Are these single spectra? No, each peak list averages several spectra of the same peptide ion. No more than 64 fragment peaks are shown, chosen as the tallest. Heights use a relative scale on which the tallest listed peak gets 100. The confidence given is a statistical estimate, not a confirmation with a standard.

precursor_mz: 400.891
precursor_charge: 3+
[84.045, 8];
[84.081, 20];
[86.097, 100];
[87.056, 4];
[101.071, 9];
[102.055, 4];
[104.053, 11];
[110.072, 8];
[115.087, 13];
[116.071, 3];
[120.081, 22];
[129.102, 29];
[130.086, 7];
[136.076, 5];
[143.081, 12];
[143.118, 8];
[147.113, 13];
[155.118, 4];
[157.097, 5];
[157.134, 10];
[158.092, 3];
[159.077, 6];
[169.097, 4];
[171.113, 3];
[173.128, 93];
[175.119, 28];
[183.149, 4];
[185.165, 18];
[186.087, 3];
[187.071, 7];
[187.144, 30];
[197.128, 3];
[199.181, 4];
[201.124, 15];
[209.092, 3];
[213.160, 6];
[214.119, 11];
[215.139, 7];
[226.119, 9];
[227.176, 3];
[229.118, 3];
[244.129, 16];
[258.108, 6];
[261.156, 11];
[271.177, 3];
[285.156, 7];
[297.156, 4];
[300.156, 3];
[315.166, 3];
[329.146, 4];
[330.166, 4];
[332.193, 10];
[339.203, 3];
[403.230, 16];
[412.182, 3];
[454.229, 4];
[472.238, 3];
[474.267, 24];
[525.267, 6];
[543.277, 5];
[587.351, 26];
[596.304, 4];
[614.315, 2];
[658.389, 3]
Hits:
#1 TLDAAAALAAANK: 0.99
PTMs: none; Chemical formula: C51H89N15O18; Taxon: Escherichia coli; Order not fixed by the main ion series: T1-L2
Peak annotations: 84.081 (Imm-K-NH3), 86.097 (Imm-L/I), 87.056 (Imm-N), 115.087 (internal AA-CO), 129.102 (y1-H2O), 130.086 (y1-NH3), 143.081 (internal AA), 147.113 (y1), 158.092 (internal AN-CO), 159.077 (internal DA-CO), 186.087 (internal AN), 187.071 (internal DA), 187.144 (a2), 197.128 (b2-H2O), 201.124 (internal LD-CO), 214.119 (internal AAA), 215.139 (b2), 229.118 (internal LD), 244.129 (y2-NH3), 258.108 (internal DAA), 261.156 (y2), 285.156 (internal AAAA), 300.156 (internal LDA), 315.166 (y3-NH3), 329.146 (internal DAAA), 330.166 (b3), 332.193 (y3), 403.230 (y4), 454.229 (b5-H2O), 472.238 (b5), 474.267 (y5), 525.267 (b6-H2O), 543.277 (b6), 587.351 (y6), 596.304 (b7-H2O), 614.315 (b7), 658.389 (y7)

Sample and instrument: Sampled organism(s): Escherichia coli. The fragments were produced by HCD.